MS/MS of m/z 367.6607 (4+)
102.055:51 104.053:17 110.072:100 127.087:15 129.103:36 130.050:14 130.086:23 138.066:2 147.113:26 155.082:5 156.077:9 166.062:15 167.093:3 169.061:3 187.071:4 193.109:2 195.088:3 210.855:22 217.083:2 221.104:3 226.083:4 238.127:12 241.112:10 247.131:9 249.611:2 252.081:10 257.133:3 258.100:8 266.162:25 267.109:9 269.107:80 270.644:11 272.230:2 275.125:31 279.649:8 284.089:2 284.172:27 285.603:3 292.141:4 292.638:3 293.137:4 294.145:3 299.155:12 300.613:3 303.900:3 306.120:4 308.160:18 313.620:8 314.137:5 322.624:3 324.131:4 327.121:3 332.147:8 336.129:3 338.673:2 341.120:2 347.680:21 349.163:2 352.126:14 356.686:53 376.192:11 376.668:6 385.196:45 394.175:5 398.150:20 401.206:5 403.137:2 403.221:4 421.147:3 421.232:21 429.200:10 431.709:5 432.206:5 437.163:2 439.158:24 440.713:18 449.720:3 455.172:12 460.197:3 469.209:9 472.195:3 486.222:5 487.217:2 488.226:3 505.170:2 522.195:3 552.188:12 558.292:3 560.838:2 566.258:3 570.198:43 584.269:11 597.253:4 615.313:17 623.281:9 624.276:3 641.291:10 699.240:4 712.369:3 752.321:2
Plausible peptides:
1) MHEGDEGPGHHHK, almost certain
Modifications: none
Molecular formula: C60H86N22O20S
Monoisotopic mass: 1466.6109 Da
Error: +1.9 ppm
Bonds covered: 11 of 12
Protein match: Protein S100-A9 (S100A9, P06702)
Protein's organism: Homo sapiens
Precursor neutral mass: 1466.614 Da
Ions assigned:
- 110.07: immonium H
- 269.11: b2+
- 356.69: y6++
- 102.06: immonium E
- 385.20: y7++
- 570.20: b5+
- 129.10: y1-H2O+
- 275.13: HH internal
- 284.17: y2+
- 147.11: y1+
- 266.16: y2-H2O+
- 439.16: HEGD internal
- 130.09: y1-NH3+
- 421.23: y3+
- 398.15: b3+
- 308.16: y5++
- 440.71: y8-H2O++
- 615.31: y5+
- 104.05: immonium M
- 127.09: GP-CO internal
- 455.17: b4+
- 552.19: b5-H2O+
- 238.13: y6+++
- 429.20: PGHH internal
- 241.11: a2+
- 469.21: GHHH internal
- 247.13: HH-CO internal
- 267.11: HE internal
- 279.65: y4++
- 332.15: GHH internal
- 155.08: GP internal
- 403.22: y3-H2O+
- 306.12: HEG-H2O internal
- 292.14: PGH internal
- 324.13: HEG internal
- 187.07: EG internal
- 699.24: b6+
- 566.26: PGHHH internal
- 195.09: GH internal
- 558.29: y4+
- 169.06: EG-H2O internal
- 285.60: b5++
- 712.37: y6+
- 167.09: GH-CO internal
- 449.72: y8++
- 257.13: y7+++
- 341.12: b6-H2O++
- 437.16: b4-H2O+
- 349.16: GPGH internal

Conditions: Organism of origin: Homo sapiens. Conditions of this sample: material: stimulated saliva; extract: LysC and trypsin digest; method: nano-LC C18 reversed phase, Q Exactive HF, top12 DDA HCD. Protease used: trypsin. For these spectra the fragmentation method was HCD.